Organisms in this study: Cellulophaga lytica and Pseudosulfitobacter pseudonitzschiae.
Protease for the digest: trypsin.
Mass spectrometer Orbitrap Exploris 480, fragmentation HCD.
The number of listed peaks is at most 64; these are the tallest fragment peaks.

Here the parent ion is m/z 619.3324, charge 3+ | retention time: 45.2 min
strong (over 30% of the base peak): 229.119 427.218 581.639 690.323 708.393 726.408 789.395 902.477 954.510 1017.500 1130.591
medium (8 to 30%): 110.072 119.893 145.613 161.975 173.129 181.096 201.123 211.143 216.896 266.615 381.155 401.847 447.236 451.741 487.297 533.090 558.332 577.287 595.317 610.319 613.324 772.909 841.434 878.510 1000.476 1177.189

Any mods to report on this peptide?
No.

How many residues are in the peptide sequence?
16 residues in total.

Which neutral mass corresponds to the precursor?
In daltons, 1854.975, from (m/z − 1.00728) × 3.

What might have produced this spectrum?
LPTVESVIDLVNEHYK
Reliability: 99%
Could also be: nothing close

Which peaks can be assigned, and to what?
immonium H at 110.072; TV-CO internal at 173.129; TV internal at 201.123; b2+ at 211.143; VE internal at 229.119; NEH internal at 381.155; PTVE internal at 427.218; y3+ at 447.236; y7++ at 451.741; y15+++ at 581.639; p-H2O+++ at 613.324; y5+ at 690.323; b7-H2O+ at 708.393; b7+ at 726.408; y13++ at 772.909; y6+ at 789.395; y7+ at 902.477; b9+ at 954.510; y8-NH3+ at 1000.476; y8+ at 1017.500; y9+ at 1130.591